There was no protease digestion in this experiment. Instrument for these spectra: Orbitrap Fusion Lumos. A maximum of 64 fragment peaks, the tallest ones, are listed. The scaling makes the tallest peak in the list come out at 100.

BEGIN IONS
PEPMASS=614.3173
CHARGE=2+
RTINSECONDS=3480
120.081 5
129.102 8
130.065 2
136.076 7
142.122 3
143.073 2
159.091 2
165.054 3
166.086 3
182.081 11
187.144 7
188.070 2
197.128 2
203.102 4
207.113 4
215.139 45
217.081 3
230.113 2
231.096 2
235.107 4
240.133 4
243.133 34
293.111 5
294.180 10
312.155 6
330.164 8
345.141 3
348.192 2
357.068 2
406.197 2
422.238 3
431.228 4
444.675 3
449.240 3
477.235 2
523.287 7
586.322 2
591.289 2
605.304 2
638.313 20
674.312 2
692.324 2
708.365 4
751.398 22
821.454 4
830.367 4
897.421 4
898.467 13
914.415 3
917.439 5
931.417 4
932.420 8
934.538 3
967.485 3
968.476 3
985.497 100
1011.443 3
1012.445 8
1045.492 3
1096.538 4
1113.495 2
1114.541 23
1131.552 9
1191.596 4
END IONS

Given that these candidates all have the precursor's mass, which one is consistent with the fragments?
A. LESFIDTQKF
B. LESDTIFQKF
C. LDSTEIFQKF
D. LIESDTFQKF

A
In terms of matched b and y ions, the counts are 12 for A, 8 for B, 4 for C and 4 for D.

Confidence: secure
Annotation:
- 120.081: imm. F
- 166.086: y1
- 207.113: internal SF-CO
- 215.139: a2
- 217.081: internal ES
- 230.113: internal TQ
- 235.107: internal SF
- 243.133: b2
- 294.180: y2
- 312.155: b3-H2O
- 330.164: b3
- 345.141: internal DTQ
- 348.192: internal SFI
- 422.238: y3
- 449.240: a4
- 477.235: b4
- 523.287: y4
- 605.304: parent-H2O 2+
- 638.313: y5
- 751.398: y6
- 898.467: y7
- 967.485: y8-H2O
- 968.476: y8-NH3
- 985.497: y8
- 1096.538: y9-H2O
- 1114.541: y9